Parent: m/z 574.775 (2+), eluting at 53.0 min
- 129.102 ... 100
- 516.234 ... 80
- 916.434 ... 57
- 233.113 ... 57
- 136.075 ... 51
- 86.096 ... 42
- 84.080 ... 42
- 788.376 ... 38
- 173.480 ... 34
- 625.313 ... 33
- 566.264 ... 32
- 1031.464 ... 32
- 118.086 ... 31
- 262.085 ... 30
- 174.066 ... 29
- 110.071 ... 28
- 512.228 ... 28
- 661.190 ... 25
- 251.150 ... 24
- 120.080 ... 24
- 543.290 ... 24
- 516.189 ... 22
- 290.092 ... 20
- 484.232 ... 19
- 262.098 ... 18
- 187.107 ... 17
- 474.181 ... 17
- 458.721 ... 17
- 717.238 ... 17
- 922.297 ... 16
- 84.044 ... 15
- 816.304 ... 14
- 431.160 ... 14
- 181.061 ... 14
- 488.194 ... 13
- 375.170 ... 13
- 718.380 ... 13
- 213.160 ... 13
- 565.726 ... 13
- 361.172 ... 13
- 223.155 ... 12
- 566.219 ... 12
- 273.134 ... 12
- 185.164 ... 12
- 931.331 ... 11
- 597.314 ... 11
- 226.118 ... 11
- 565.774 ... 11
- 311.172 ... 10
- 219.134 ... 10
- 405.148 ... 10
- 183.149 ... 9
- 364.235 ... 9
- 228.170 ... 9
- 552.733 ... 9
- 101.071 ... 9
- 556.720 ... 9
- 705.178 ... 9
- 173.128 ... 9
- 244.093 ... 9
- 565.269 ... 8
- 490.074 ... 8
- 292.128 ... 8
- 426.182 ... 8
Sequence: NM(+15.99)LHIYQDV
Match confidence: confident, 99%
Also possible: -
Modified residues: oxidation on M2
Formula: C50H77N13O16S
Explained intensity: 52%
Bonds covered: 7 of 8
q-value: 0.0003
Observed mass: 1147.535 Da
Order not shown by the fragments: N1-M2
What each peak is: y1 at 118.09, y2 at 233.11, y3 at 361.17, b2 at 262.09, b3 at 375.17, b4 at 512.23, b5 at 625.31, b6 at 788.38, b7 at 916.43, b7^2 at 458.72, b8 at 1031.46, b8^2 at 516.23, b3-CH4SO at 311.17, a4 at 484.23, a5 at 597.31, p-H2O^2 at 565.77, p-NH3^2 at 566.26, int. LH-CO at 223.16, int. QD at 244.09, int. LH at 251.15, int. YQ at 292.13, int. LHI at 364.24, imm Q-NH3 at 84.04, imm L/I at 86.10, imm Q at 101.07, imm H at 110.07, imm Y at 136.08

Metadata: The sample material stems from Homo sapiens. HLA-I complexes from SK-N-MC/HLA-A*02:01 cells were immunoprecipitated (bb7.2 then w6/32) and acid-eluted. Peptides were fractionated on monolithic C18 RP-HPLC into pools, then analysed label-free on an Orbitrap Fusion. The sample: run type: fraction series; strain: SK-N-MC expressing HLA-A*02:01; material: cells; health: Ewing sarcoma; treatment: interferon gamma; dose: 100 IU/mL; time: 24 h; extract: HLA class I peptides (bb7.2 immunoprecipitation); fraction: 2. No protease digestion was performed before the peptides were measured. Fragmentation was carried out by HCD, with Orbitrap Fusion as the instrument.